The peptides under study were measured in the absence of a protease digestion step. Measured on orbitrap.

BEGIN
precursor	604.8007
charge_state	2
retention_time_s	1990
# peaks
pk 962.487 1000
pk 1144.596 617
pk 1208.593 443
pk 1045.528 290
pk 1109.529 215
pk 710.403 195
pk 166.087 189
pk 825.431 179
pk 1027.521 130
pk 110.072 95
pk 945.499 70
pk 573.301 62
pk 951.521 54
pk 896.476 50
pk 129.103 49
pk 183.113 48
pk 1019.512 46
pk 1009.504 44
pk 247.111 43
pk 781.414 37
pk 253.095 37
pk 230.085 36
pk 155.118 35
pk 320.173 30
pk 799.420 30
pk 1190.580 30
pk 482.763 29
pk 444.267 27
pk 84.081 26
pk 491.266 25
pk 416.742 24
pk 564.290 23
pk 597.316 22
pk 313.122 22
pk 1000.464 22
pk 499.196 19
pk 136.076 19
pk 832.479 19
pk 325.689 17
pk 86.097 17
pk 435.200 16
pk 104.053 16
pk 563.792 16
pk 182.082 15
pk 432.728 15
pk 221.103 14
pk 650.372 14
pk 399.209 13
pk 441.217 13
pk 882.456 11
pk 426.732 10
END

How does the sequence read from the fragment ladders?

Converting the precursor at m/z 604.8007 (2+) to neutral mass gives 1207.587 Da.

y fragments, read from the C-terminus, starting with one water and one proton (19.018):
y1 182.082: +163.064 = Y
y2 313.122: +131.040 = M
y3 441.217: +128.095 = K
y4 597.316: +156.099 = R
y5 710.403: +113.087 = L/I
y6 825.431: +115.028 = D
y7 962.487: +137.056 = H
y8 1109.529: +147.042 = M(+15.99)
Whole peptide (MH+) minus the last y ion: 99.07 = V

b-ion ladder, read starting at the N-terminus, from a single proton (1.007):
b2 247.111: +246.104 = a gap consistent with M(+15.99) + V
b4 499.196: +252.085 = a gap consistent with D + H
b 896.476: +397.280 = residues left unassigned
b 1027.521: +131.045 = M
MH+ - H2O - last b ion: 163.06 = Y

Match = VM[+15.9949]HDLRKMY, mass (calc.) = 1207.584 Da. Telling L from I takes more than these masses.

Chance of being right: 0.99
Ion assignments: 84.081 is imm(K-NH3) | 86.097 is imm(L/I) | 104.053 is imm(M) | 110.072 is imm(H) | 136.076 is imm(Y) | 182.082 is y1 | 183.113 is b2-CH4SO | 247.111 is b2 | 253.095 is int. HD | 313.122 is y2 | 320.173 is b3-CH4SO | 435.200 is b4-CH4SO | 441.217 is y3 | 499.196 is b4 | 597.316 is y4 | 710.403 is y5 | 825.431 is y6 | 832.479 is b7-CH4SO | 896.476 is b7 | 962.487 is y7 | 1009.504 is b8-H2O | 1027.521 is b8 | 1045.528 is y8-CH4SO | 1109.529 is y8 | 1208.593 is p